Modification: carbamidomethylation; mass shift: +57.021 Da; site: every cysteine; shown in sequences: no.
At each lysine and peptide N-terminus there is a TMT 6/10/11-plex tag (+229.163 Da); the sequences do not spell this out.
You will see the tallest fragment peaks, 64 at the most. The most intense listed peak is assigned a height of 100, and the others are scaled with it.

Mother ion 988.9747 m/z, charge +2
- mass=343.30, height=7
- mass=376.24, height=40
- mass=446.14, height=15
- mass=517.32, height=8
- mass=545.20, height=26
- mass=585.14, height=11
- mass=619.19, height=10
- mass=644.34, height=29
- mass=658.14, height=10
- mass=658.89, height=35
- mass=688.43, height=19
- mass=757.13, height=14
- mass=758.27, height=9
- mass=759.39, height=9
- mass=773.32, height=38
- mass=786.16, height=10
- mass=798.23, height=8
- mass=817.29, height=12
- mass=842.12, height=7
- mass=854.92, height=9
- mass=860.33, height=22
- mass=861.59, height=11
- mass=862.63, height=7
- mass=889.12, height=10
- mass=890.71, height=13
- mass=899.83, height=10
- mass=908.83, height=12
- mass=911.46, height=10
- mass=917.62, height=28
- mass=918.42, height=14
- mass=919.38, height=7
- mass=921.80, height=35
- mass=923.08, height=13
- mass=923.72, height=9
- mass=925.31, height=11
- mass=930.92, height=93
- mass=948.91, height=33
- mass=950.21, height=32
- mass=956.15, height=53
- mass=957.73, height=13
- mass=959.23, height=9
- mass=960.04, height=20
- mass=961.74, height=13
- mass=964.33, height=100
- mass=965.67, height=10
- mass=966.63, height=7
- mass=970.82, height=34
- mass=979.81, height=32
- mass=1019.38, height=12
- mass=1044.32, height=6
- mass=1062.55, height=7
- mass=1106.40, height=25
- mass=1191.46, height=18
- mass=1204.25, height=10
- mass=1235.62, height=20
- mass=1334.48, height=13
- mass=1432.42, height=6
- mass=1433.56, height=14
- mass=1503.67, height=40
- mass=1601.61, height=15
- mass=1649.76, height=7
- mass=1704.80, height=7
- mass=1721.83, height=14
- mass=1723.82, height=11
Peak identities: 376.24 [y1] | 619.19 [y3] | 786.16 [y4] | 1432.42 [y10] | 446.14 [b2] | 545.20 [b3] | 644.34 [b4] | 773.32 [b5] | 860.33 [b6] | 1062.55 [b8] | 1191.46 [b9] | 1601.61 [b12] | 688.43 [y4-98] | 817.29 [y5-98] | 1019.38 [y7-98] | 1106.40 [y8-98] | 1235.62 [y9-98] | 1334.48 [y10-98] | 1433.56 [y11-98] | 1044.32 [b8-18] | 1503.67 [b12-98] | 517.32 [a3] | 979.81 [parent-18(2+)]
Leading candidate: SEVVESTTES(ph)QDK
Est. probability: 0.99
Elemental formula: C73[13C]8H136N17[15N]2O35P
Error: -2.2 ppm
Matched intensity: 36%
Bonds covered: 9 of 12
Stretches of unproven order: S1-E2, Q11-D12

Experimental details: organism=Homo sapiens. Digest: trypsin. Instrument: Orbitrap Fusion Lumos (fragmentation by CID). MS2 resolution: low (0.5 m/z tolerance).